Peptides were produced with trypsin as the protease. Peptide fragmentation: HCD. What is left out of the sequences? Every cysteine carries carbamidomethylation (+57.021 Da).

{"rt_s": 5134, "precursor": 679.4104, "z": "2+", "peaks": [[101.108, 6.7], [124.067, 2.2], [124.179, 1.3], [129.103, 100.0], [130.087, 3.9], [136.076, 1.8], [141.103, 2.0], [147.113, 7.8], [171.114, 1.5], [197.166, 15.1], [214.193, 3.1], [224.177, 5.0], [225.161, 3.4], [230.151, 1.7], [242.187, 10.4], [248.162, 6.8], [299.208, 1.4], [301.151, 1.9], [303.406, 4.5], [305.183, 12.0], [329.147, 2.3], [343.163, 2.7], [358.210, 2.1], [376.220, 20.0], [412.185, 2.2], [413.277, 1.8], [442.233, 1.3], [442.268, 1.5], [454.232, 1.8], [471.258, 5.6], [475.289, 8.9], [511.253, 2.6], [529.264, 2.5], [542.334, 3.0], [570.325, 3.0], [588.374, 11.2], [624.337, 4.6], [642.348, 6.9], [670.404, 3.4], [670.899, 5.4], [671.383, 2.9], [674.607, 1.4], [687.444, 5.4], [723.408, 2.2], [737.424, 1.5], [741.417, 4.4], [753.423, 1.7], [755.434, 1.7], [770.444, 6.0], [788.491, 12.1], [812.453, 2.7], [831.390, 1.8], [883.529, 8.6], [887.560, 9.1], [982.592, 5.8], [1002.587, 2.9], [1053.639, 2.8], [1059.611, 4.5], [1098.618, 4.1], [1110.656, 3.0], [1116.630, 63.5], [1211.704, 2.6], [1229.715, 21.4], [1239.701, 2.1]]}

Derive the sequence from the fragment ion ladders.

The precursor at m/z 679.4104 with charge 2+ has a neutral mass of 1356.806 Da.

y series from the C-terminal end, starting value H2O + H+ (19.018):
y1 147.113: +128.095 = K
y2 248.162: +101.049 = T
y3 305.183: +57.021 = G
y4 376.220: +71.037 = A
y5 475.289: +99.069 = V
y6 588.374: +113.085 = L/I
y7 687.444: +99.070 = V
y8 788.491: +101.047 = T
y9 887.560: +99.069 = V
y10 1002.587: +115.027 = D
y11 1059.611: +57.024 = G
y12 1116.630: +57.019 = G
y13 1229.715: +113.085 = L/I
MH+ exceeds the last y ion by 128.10, corresponding to K

b series (read from the N-terminus; start 1.007, a proton):
b2 242.187: +241.180 = a gap, perhaps K + L/I
b3 299.208: +57.021 = G
b5 471.258: +172.050 = a gap, perhaps D + G
b6 570.325: +99.067 = V
b8 770.444: +200.119 = a gap, perhaps L/I + S, or T + V
b9 883.529: +113.085 = L/I
b10 982.592: +99.063 = V
b11 1053.639: +71.047 = A
b12 1110.656: +57.017 = G
b13 1211.704: +101.048 = T
(MH+ - H2O) less the final b ion: 128.10 = K

Spectrum assigned to KIGGDVTVLVAGTK (calc. 1356.798 Da). Caveat: nothing in these steps tells L from I.

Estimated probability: 99%
Interpreted peaks:
ion	m/z
a1	101.108
y1-H2O	129.103
y1-NH3	130.087
y1	147.113
internal IG	171.114
a2	214.193
b2-H2O	224.177
b2-NH3	225.161
y2-H2O	230.151
b2	242.187
y2	248.162
b3	299.208
y3	305.183
internal GGDV	329.147
internal IGGD	343.163
y4-H2O	358.210
y4	376.220
internal VTVL	413.277
b9^2	442.268
b5-NH3	454.232
b5	471.258
y5	475.289
a6	542.334
b6	570.325
y6	588.374
parent-H2O^2	670.404
parent-NH3^2	670.899
y7	687.444
b8-NH3	753.423
b8	770.444
y8	788.491
b9	883.529
y9	887.560
b10	982.592
y10	1002.587
b11	1053.639
y11	1059.611
y12-H2O	1098.618
b12	1110.656
y12	1116.630
b13	1211.704
y13	1229.715